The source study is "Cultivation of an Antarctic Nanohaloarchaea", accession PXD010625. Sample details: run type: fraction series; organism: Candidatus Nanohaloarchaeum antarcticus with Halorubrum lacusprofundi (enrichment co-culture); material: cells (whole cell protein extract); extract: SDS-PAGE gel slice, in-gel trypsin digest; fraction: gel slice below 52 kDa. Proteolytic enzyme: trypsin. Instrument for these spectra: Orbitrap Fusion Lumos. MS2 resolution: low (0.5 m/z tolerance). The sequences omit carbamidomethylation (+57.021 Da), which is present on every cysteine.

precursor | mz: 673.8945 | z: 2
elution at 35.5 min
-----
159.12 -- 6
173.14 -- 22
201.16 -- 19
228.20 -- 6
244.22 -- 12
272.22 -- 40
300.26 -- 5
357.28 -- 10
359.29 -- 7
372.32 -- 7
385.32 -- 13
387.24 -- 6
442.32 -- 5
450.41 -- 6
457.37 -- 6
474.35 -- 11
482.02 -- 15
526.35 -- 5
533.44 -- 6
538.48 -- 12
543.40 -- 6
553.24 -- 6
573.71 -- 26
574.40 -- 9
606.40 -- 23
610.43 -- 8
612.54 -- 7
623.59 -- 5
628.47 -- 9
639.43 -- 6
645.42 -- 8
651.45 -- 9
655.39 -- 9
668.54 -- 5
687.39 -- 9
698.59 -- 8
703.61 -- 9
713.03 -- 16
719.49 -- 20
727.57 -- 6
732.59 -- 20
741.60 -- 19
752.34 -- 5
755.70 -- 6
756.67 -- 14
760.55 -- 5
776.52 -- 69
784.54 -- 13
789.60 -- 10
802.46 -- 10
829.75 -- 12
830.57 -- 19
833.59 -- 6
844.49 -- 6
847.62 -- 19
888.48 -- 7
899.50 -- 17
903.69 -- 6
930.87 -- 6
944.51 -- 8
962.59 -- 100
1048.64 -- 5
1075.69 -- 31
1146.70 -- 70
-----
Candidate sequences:
1. TVALWGLSFKPK: confident
Modifications: none | Chemical formula: C66H103N15O15 | Precursor mass error: -1.0 ppm | Share of listed intensity explained: 58% | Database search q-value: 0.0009 | Order not shown by the fragments: S8-F9, K10-K12
Explained peaks: y3 at 372.32; y5 at 606.40; y6 at 719.49; y7 at 776.52; y8 at 962.59; y8²⁺ at 482.02; y9 at 1075.69; y9²⁺ at 538.48; y10 at 1146.70; y11²⁺ at 623.59; b2 at 201.16; b3 at 272.22; b4 at 385.32; b6 at 628.47; b7 at 741.60; y8-H2O at 944.51; b5-H2O at 553.24; b6-H2O at 610.43; a2 at 173.14; a4 at 357.28; a5 at 543.40; y2 or a3 at 244.22; imm W at 159.12